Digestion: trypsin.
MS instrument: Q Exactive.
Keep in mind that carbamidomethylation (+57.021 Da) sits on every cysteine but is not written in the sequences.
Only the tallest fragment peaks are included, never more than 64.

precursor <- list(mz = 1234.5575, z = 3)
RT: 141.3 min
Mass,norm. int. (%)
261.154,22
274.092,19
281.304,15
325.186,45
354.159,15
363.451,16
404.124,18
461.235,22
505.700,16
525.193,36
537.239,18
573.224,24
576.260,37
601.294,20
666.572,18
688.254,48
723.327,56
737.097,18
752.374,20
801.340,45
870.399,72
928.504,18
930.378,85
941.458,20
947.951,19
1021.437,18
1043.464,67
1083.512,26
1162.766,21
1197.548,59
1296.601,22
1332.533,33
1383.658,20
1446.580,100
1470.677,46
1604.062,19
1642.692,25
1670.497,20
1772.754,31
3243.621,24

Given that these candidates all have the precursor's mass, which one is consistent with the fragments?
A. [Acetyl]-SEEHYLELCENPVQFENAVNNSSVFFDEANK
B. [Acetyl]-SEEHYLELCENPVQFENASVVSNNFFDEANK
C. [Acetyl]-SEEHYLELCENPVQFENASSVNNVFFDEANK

Choose C, [Acetyl]-SEEHYLELCENPVQFENASSVNNVFFDEANK.

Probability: 0.90
Fragment assignments: y2 = 261.154; int. PVQ = 325.186; int. CEN = 404.124; y4 = 461.235; b4 = 525.193; y5 = 576.260; int. PVQFE = 601.294; b5 = 688.254; y6 = 723.327; b6 = 801.340; y7 = 870.399; b7 = 930.378; b8 = 1043.464; y9 = 1083.512; y10 = 1197.548; y11 = 1296.601; b10 = 1332.533; y12 = 1383.658; b11 = 1446.580; y13 = 1470.677; b13 = 1642.692